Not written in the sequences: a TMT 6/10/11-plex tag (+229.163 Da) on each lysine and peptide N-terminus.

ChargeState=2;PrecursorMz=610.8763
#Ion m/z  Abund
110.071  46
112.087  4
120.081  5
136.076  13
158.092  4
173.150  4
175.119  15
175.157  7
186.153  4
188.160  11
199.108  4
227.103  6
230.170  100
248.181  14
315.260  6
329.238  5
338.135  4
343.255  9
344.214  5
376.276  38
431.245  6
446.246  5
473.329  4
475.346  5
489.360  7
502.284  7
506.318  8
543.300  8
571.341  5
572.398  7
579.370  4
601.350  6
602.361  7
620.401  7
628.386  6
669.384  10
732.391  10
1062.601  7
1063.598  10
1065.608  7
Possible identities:
- NSAVMLK (prob. 0.98)
PTMs: only the fixed ones
Precursor mass error: +1.3 ppm
Intensity explained: 44%
Backbone bonds with an ion: 6 of 6
Organism: Homo sapiens
Observed mass: 1219.738 Da
Assigned peaks: {"230.170": "intact tag", "344.214": "b1", "376.276": "y1", "431.245": "b2", "489.360": "y2", "502.284": "b3", "601.350": "b4", "602.361": "prec-17^2", "620.401": "y3", "732.391": "b5"}

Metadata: The specimen is from Homo sapiens. The sample: strain: HUDEP2; material: cells; mixed conditions: wild type and HBB knockout. The digest was prepared with trypsin. The instrument in this experiment was LTQ Orbitrap; ions were fragmented by HCD.